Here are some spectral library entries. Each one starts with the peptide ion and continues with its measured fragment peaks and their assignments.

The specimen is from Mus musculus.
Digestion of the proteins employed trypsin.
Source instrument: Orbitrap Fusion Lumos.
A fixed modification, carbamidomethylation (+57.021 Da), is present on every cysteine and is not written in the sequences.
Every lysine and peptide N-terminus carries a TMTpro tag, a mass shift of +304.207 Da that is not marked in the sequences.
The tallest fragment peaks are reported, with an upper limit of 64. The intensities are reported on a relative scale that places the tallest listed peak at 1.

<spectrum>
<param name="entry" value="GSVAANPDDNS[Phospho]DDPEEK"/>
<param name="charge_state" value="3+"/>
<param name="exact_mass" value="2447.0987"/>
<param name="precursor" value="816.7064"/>
<mz_values>136.061 152.056 185.092 195.076 199.107 213.086 227.102 230.170 299.060 300.082 305.214 310.103 310.190 328.113 355.069 356.145 357.067 359.027 362.235 388.287 414.125 421.272 424.145 442.156 449.267 451.319 493.168 511.177 520.341 529.152 530.325 548.335 562.351 580.362 591.377 608.194 619.373 626.204 650.335 662.414 690.409 709.404 723.220 724.207 741.230 759.430 767.957 770.435 776.457 788.446 804.451 806.456 839.208 921.483 999.504 1016.530 1036.508 1105.530 1131.558 1219.575 1527.647 1528.663 1544.671 1546.681</mz_values>
<intensity_values>0.03 0.05 0.04 0.02 0.09 0.08 0.10 0.10 0.03 0.03 0.09 0.02 0.02 0.11 0.04 0.04 0.02 0.02 0.05 0.07 0.07 0.03 0.02 0.09 0.16 0.43 0.02 0.02 0.10 0.03 0.04 0.34 0.09 0.35 0.04 0.03 0.53 0.05 0.04 0.05 0.45 0.20 0.05 0.03 0.11 0.04 0.02 0.04 0.10 0.12 0.68 1.00 0.03 0.08 0.05 0.05 0.03 0.04 0.05 0.03 0.02 0.02 0.04 0.03</intensity_values>
<assignment>"" "" "int(PD-CO)" "" "int(PE-CO)" "int(PD)" "int(PE)" "" "" "" "intact tag" "" "" "int(PDD)" "" "int(PEE)" "" "" "b1" "" "" "a2" "" "int(NPDD)" "b2" "y1" "" "" "a3" "" "b3-H2O" "b3" "y2-H2O" "y2" "a4" "" "b4" "" "" "a5" "b5" "y3" "" "" "" "" "" "" "a6" "y4-H2O" "b6" "y4" "" "y5" "b8-NH3" "b8" "y6" "y7-H3PO4" "b9" "y8-H3PO4" "" "" "b13-H3PO4" "y11-H3PO4"</assignment>
</spectrum>
Est. probability: 0.99

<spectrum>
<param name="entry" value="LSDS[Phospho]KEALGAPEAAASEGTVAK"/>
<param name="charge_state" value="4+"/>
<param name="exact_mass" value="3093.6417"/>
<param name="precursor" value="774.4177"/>
<mz_values>189.087 199.107 217.082 227.102 230.170 270.108 298.139 305.214 341.182 357.140 369.177 388.288 418.298 440.213 451.320 521.354 522.357 620.357 621.425 689.378 722.472 761.483 779.494 890.524 908.535 977.557 995.567 1121.680 1219.653 1250.722 1321.760 1339.771 1348.699 1391.741 1401.724 1406.776 1406.849 1419.736 1434.843 1452.854 1491.864 1504.756 1504.824 1509.875 1532.820 1534.908 1544.891 1562.901 1571.831 1580.911 1589.841 1632.883 1642.868 1660.878 1788.996 1860.031 1886.972 1931.068 1958.009 2002.105 2029.046 2071.124 2100.084 2169.103</mz_values>
<intensity_values>0.02 0.03 0.04 0.13 0.06 0.03 0.21 0.04 0.02 0.02 0.08 0.02 0.05 0.04 0.29 0.03 0.78 0.06 0.14 0.03 0.05 0.05 0.12 0.02 0.02 0.03 0.03 0.05 0.02 0.09 0.13 0.02 0.15 0.02 0.04 0.05 0.03 0.28 0.14 0.02 0.23 0.02 0.05 0.02 0.31 0.07 0.03 0.53 0.02 0.05 0.30 0.10 0.06 1.00 0.10 0.10 0.14 0.09 0.10 0.04 0.08 0.02 0.04 0.02</intensity_values>
<assignment>"int(SE-CO)" "int(PE-CO)" "int(SE)" "int(PE)" "" "" "int(APE)" "intact tag" "" "" "int(APEA)" "" "b1" "int(PEAAA)" "y1" "" "y2" "b3" "y3" "b4-H3PO4" "y4" "y5-H2O" "y5" "y6-H2O" "y6" "y7-H2O" "y7" "b5-H3PO4" "b5" "b6-H3PO4" "b7-H3PO4" "" "b6" "a7" "b7-H2O" "" "" "b7" "b8-H3PO4" "" "b9-H3PO4" "" "a8" "" "b8" "" "" "b10-H3PO4" "b9-H2O" "" "b9" "a10" "b10-H2O" "b10" "b12-H3PO4" "b13-H3PO4" "b12" "b14-H3PO4" "b13" "b15-H3PO4" "b14" "" "b15" "b16-H2O"</assignment>
</spectrum>
Est. probability: 0.95

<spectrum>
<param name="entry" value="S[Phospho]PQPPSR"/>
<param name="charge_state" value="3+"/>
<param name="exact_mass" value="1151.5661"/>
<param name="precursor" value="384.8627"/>
<mz_values>110.071 112.087 115.086 136.062 149.045 157.097 158.092 167.055 173.624 175.119 181.097 185.092 196.107 202.118 203.102 207.032 209.011 209.092 221.084 221.649 222.150 224.102 225.043 227.022 228.632 230.170 239.095 244.661 245.124 248.194 281.051 295.103 299.061 299.172 300.155 305.214 341.193 342.177 346.241 359.203 366.916 374.236 396.224 402.776 402.963 438.246 439.229 451.319 456.256 488.315 567.288</mz_values>
<intensity_values>0.03 0.01 0.02 0.06 0.08 0.01 0.02 0.09 0.02 0.10 0.01 0.02 0.05 0.02 0.01 0.01 0.01 0.01 0.22 0.05 1.00 0.02 0.59 0.06 0.03 0.01 0.30 0.11 0.02 0.06 0.03 0.03 0.14 0.05 0.03 0.04 0.02 0.07 0.19 0.15 0.01 0.13 0.02 0.02 0.03 0.03 0.04 0.02 0.31 0.03 0.06</intensity_values>
<assignment>"" "R-NH3 immonium" "" "" "" "" "y1-NH3" "" "" "y1" "" "" "" "" "" "" "" "" "" "" "" "" "" "" "y4²⁺" "" "" "" "y2-NH3" "" "" "" "" "" "" "intact tag" "y3-H2O" "y3-NH3" "" "y3" "" "" "" "" "" "y4-H2O" "y4-NH3" "" "y4" "" "y5-NH3"</assignment>
</spectrum>
Est. probability: 0.99

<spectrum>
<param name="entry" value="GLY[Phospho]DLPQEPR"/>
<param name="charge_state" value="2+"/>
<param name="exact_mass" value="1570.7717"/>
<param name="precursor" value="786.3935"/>
<mz_values>110.071 115.086 120.081 136.062 136.076 152.056 155.081 158.092 159.113 173.149 175.119 181.061 199.071 215.139 226.118 230.170 241.082 243.134 255.145 259.092 272.171 279.097 305.214 310.103 312.155 321.131 323.225 330.166 355.161 362.236 366.177 388.288 408.141 451.320 475.320 477.162 508.251 566.347 606.204 609.298 626.325 637.384 688.149 694.405 714.138 721.398 737.406 739.409 746.409 753.410 765.442 790.361 833.375 866.493 920.405 946.460 1017.383 1049.447 1177.489 1317.673 1335.689 1397.633 1411.646 1415.655</mz_values>
<intensity_values>0.11 0.08 0.08 0.09 0.20 0.13 0.08 0.10 0.08 0.06 0.30 0.07 0.12 0.11 0.10 0.38 0.14 0.17 0.18 0.17 0.92 0.06 0.33 0.12 0.16 0.27 0.13 0.17 0.14 0.13 0.06 0.18 0.07 0.90 0.11 0.10 0.13 0.66 0.11 0.08 0.30 0.27 0.23 0.85 0.14 0.09 0.07 1.00 0.46 0.16 0.46 0.07 0.55 0.07 0.09 0.25 0.07 0.19 0.10 0.40 0.67 0.26 0.07 0.65</intensity_values>
<assignment>"" "" "" "" "Y immonium" "" "" "y1-NH3" "" "" "y1" "" "" "" "" "" "" "" "y2-NH3" "" "y2" "" "intact tag" "" "" "" "" "" "int(PQE)" "b1" "" "" "" "" "b2" "" "" "" "" "y5-NH3" "y5" "" "" "" "" "y6-H2O" "precursor-H3PO4²⁺" "y6" "" "" "" "" "b4" "" "" "b5" "" "" "" "" "" "" "" ""</assignment>
</spectrum>
Est. probability: 0.99